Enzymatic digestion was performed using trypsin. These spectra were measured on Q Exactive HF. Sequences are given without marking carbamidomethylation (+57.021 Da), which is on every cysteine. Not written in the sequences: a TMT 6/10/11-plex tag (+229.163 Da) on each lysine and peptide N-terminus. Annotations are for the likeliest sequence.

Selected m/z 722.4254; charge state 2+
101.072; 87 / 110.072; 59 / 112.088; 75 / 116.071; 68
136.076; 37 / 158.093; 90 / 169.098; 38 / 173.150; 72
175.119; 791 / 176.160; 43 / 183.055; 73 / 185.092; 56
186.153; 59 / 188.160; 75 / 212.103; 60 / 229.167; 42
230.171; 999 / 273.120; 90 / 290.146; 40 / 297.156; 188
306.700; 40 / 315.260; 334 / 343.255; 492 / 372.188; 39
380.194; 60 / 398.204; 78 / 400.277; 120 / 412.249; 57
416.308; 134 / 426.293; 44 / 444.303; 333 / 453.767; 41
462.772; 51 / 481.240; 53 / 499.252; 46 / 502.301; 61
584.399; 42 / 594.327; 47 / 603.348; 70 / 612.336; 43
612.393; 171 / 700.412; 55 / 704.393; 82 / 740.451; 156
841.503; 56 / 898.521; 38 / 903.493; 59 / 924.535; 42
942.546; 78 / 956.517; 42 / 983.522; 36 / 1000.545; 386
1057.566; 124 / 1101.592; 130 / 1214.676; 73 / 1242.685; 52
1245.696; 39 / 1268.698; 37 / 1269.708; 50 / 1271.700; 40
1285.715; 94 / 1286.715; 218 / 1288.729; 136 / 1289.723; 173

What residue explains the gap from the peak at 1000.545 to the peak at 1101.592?
The interval measures 101.047 and matches threonine (T), residue mass 101.048.

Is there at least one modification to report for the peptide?
Modifications to report: none.

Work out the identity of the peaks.
175.119: y1 +R
290.146: y2 +D
502.301: y4 +LV
603.348: y5 +T
704.393: y6 +T
903.493: y8 +AQ
1000.545: y9 +P
1101.592: y10 +T
343.255: b1 +L
444.303: b2 +T
612.393: b4 +PA
740.451: b5 +Q
841.503: b6 +T
942.546: b7 +T
158.093: y1-17
273.120: y2-17
372.188: y3-17
983.522: y9-17
426.293: b2-18
924.535: b7-18
315.260: a1
416.308: a2
584.399: a4
169.098: internal-PA
297.156: internal-PAQ
398.204: internal-TPAQ
499.252: internal-PAQTT
612.336: internal-PAQTTL
101.072: Q immonium
112.088: R-17 immonium
230.171: tag ion

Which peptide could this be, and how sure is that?
LTPAQTTLVDR
How sure: 99%

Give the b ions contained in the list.
b1, b2, b4, b5, b6 and b7.